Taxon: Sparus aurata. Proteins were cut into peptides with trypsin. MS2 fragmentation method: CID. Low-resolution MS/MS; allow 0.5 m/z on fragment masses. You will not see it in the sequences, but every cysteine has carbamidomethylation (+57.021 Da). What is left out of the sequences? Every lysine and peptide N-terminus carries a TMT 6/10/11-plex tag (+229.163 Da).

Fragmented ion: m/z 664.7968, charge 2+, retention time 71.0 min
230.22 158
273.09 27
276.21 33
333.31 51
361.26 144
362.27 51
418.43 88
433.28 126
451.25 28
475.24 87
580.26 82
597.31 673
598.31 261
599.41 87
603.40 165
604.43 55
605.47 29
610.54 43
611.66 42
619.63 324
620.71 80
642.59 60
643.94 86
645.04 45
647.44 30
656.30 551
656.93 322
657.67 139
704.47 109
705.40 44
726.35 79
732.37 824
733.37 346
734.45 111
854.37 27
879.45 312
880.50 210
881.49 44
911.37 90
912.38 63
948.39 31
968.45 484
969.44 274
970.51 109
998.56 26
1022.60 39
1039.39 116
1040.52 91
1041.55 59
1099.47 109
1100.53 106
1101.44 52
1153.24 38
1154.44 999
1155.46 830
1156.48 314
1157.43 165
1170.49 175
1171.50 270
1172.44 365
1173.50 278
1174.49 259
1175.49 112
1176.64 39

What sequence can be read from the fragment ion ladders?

The precursor at m/z 664.7968, charge 2+, has a neutral mass of 1327.579 Da.

The y-ion series, read from the C-terminus, with a start of 19.018 (water plus a proton):
y? 597.31: +578.29 = an unassigned stretch
y? 726.35: +129.04 = E
y? 854.37: +128.02 = Q
y? 911.37: +57.00 = G
y? 968.45: +57.08 = G
From the last y ion to the whole peptide (MH+): 360.14 = M with the terminal +229.16

Start at 1.007 (a proton) and follow the b series from the N-terminus:
b1 361.26: +360.25 = M with the terminal +229.16
b? 475.24: +113.98 = tentatively N, or G + G
b? 603.40: +128.16 = Q
b? 732.37: +128.97 = E
b? 879.45: +147.08 = F
b? 1039.39: +159.94 = C(+57.02)
b? 1154.44: +115.05 = D
The gap from the last b ion to the whole peptide (MH+, less water) is 156.14, which corresponds to R

MGGQEFCDR is the matched peptide, and its calculated mass is 1327.585 Da.

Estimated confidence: near certain, 99%
Peak labels: 597.31: y4, 726.35: y5 +E, 854.37: y6 +Q, 911.37: y7 +G, 968.45: y8 +G, 361.26: b1 +M, 475.24: b3 +GG, 603.40: b4 +Q, 732.37: b5 +E, 879.45: b6 +F, 1039.39: b7 +C, 1154.44: b8 +D, 273.09: y2-NH3, 433.28: y3-NH3, 580.26: y4-NH3, 1022.60: b7-NH3, 333.31: a1, 362.27: b1+i, 598.31: y4+i, 604.43: b4+i, 733.37: b5+i, 880.50: b6+i, 912.38: y7+i, 969.44: y8+i, 1040.52: b7+i, 1155.46: b8+i